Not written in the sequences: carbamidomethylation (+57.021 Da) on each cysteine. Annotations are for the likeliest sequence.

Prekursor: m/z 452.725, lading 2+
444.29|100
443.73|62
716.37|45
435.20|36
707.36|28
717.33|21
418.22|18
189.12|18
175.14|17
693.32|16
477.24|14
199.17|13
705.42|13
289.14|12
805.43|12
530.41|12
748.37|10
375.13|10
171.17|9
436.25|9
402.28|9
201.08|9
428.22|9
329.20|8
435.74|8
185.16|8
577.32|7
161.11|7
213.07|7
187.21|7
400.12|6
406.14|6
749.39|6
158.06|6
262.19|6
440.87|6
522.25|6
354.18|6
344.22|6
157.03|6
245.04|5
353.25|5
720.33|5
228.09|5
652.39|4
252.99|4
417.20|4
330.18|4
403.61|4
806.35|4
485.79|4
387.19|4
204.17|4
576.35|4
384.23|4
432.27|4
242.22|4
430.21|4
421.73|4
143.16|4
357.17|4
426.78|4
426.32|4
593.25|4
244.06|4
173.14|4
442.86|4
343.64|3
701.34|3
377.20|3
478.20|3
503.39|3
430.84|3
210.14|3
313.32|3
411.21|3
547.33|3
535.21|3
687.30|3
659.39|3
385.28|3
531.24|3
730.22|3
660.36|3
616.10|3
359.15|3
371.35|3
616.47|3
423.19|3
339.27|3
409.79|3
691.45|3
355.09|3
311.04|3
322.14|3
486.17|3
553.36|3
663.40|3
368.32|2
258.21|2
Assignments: y1 175.14; y2 289.14; y3 402.28; y4 530.41; y5 659.39; y6 716.37; b2 189.12; b4 375.13; y3-H2O 384.23; b2-H2O 171.17; b3-H2O 228.09; b4-H2O 357.17; b5-NH3 486.17; a2 161.11; precursor-H2O++ 443.73; y4 iso1 531.24; y6 iso1 717.33
Best match: STGEQLNR - 99%
Calculated monoisotopic mass: 903.4410 Da
Explained intensity: 30%
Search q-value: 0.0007
Organism: Prymnesium parvum
Neutral mass: 903.435 Da
Order not shown by the fragments: S1-T2

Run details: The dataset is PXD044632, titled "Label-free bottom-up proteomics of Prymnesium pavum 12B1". The sample analysed here came from Prymnesium parvum. Sample details: strain: 12B1; material: lyophilized cell pellet; extract: tryptic peptides (urea/SDS lysate). Proteolysis was carried out with trypsin. Acquisition: CID on Orbitrap Fusion. MS2 resolution: low (0.5 m/z tolerance).